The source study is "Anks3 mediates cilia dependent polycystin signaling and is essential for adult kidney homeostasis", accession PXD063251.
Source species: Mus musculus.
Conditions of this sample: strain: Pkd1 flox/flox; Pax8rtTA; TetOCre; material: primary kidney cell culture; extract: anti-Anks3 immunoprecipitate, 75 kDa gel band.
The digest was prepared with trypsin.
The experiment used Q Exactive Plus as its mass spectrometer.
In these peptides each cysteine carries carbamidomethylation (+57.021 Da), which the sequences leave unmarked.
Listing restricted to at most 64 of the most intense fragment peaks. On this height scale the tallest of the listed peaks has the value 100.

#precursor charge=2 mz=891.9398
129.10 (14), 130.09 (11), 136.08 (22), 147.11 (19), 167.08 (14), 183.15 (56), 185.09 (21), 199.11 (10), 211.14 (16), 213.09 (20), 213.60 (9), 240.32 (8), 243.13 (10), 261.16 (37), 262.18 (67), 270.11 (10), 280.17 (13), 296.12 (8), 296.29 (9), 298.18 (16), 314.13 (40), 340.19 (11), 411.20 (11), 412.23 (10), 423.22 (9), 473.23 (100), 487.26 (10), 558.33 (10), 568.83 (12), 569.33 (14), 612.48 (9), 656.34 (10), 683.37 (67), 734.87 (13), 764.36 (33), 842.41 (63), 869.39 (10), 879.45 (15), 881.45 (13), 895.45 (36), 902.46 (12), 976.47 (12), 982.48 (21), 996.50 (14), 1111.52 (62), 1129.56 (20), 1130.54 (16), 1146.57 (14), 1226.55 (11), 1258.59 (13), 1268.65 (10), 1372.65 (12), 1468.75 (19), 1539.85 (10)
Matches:
#1 LPSLFNPGDPDAFHQK	90%
Mods: none; Calculated monoisotopic mass: 1781.8737 Da; Mass error: -4.8 ppm; Cleavages seen: 7 of 15; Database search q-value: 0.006; Protein match: Conserved oligomeric Golgi complex subunit 2 (Cog2, Q921L5); Location: 328-343; Protein's organism: Mus musculus
Peak assignments: 842.41 [y7]; 1111.52 [y10]; 183.15 [a2]; 147.11 [y1]; 298.18 [b3]; 211.14 [b2]; 129.10 [y1-H2O]; 280.17 [b3-H2O]; 130.09 [y1-NH3]; 270.11 [PGD internal]; 558.33 [b5]; 412.23 [y3]; 656.34 [PSLFNP internal]
Probable co-eluting peptide: DPTPIEFSPDPLPDNK (2+), giving 213.09 [b2]; 261.16 [y2]; 314.13 [b3]; 473.23 [y4]; 683.37 [y6]; 895.45 [y8]; 982.48 [y9]; 1129.56 [y10]; 1258.59 [y11]